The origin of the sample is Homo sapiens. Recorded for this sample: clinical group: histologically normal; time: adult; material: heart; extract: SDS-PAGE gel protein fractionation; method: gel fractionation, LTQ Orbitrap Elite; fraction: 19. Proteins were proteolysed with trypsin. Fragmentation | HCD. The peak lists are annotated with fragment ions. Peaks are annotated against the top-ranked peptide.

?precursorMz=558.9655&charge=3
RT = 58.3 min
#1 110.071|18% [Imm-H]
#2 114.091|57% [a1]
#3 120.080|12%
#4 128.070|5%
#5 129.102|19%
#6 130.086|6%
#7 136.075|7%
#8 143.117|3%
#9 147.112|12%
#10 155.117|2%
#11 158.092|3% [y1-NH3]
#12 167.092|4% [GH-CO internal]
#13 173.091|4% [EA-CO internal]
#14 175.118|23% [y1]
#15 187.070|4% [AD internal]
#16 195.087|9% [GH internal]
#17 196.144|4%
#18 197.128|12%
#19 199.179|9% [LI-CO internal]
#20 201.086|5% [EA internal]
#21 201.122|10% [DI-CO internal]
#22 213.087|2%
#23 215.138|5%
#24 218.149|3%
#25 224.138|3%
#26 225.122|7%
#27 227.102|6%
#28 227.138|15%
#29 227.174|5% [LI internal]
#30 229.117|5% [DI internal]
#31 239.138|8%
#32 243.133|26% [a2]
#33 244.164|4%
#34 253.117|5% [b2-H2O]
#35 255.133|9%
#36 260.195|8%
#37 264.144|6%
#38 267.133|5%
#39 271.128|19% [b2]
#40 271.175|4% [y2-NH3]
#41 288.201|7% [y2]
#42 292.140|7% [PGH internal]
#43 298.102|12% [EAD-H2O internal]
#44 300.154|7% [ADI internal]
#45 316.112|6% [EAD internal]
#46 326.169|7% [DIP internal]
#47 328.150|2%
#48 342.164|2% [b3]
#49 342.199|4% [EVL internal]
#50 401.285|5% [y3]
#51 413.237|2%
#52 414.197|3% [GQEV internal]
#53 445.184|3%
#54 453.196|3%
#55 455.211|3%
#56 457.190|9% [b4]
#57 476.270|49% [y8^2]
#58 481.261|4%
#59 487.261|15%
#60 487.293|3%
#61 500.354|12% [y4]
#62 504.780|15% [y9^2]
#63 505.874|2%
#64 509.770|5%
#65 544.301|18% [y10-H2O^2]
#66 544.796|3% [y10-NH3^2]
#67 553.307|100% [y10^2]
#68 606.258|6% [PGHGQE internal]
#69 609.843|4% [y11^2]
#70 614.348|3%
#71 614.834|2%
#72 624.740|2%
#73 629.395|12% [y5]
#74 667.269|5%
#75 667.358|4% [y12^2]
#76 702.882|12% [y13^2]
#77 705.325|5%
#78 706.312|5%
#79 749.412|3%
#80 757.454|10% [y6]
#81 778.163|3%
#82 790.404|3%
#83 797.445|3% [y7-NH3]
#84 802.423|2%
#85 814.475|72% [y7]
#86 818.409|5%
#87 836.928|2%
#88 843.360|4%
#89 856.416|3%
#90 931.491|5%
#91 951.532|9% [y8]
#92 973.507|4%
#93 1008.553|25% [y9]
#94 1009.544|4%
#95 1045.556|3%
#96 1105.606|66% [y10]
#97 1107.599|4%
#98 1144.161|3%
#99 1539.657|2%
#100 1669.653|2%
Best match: (ac)-VEADIPGHGQEVLIR
Match confidence: 99%
Molecular formula: C73H119N21O24; Theoretical neutral mass: 1673.8737 Da; Mass error: +0.6 ppm; Backbone bonds with an ion: 13 of 14; Protein match: Myoglobin (MB, P02144); Position in protein: 18-32; Taxon: Homo sapiens; Precursor neutral mass: 1673.875 Da